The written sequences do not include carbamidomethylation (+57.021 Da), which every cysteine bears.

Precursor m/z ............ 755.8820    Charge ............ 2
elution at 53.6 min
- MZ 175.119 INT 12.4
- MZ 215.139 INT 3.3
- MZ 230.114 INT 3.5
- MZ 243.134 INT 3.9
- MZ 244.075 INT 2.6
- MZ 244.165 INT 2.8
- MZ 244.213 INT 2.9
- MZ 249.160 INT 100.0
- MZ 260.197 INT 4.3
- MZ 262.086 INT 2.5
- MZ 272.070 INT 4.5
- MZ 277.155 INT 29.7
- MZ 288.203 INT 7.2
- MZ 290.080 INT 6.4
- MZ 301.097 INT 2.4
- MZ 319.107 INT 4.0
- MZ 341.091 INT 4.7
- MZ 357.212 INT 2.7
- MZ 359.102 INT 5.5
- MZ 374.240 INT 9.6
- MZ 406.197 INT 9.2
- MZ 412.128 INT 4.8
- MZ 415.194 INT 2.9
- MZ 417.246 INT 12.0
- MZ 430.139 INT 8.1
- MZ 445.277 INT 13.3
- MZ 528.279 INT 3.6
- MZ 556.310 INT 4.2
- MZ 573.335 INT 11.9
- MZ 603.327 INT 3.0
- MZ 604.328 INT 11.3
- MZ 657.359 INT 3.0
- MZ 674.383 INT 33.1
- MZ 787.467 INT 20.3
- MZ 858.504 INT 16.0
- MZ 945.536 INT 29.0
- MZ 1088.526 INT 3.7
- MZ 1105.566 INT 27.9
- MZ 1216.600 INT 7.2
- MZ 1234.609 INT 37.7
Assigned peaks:
mz,ion
260.197,y2 +LK
374.240,y3 +N
445.277,y4 +A
573.335,y5 +Q
674.383,y6 +T
787.467,y7 +L
858.504,y8 +A
945.536,y9 +S
1105.566,y10 +C
1234.609,y11 +E
277.155,b2 +YI
406.197,b3 +E
357.212,y3-NH3
556.310,y5-NH3
657.359,y6-NH3
1216.600,y11-H2O
249.160,a2
215.139,internal LT
230.114,internal TQ
243.134,internal IE
262.086,internal EC-CO
272.070,internal EC-H2O
290.080,internal EC
301.097,internal CSA-H2O
319.107,internal CSA
415.194,internal TQAN
Candidates, best first:
#1 YIECSALTQANLK 0.99
Molecular formula: C65H107N17O22S
Monoisotopic mass: 1509.7497 Da
Error: -0.2 ppm
Matched intensity: 82%
Bonds covered: 10 of 12
From protein: Rho-related protein racG (RACG, O76321)
Position in protein: 154-166
Order not fixed by the main ion series: Y1-I2, L12-K13

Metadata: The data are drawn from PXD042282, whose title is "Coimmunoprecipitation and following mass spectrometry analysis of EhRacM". The origin of the sample is Entamoeba histolytica HM-1:IMSS. Sample details: strain: HM-1:IMSS; material: trophozoites; genotype: HA-EhRacM overexpression; treatment: DSP crosslinking; medium: BIS medium; extract: anti-HA co-immunoprecipitation eluate. The proteins had been digested by trypsin. The peptides were measured on Orbitrap Fusion Lumos.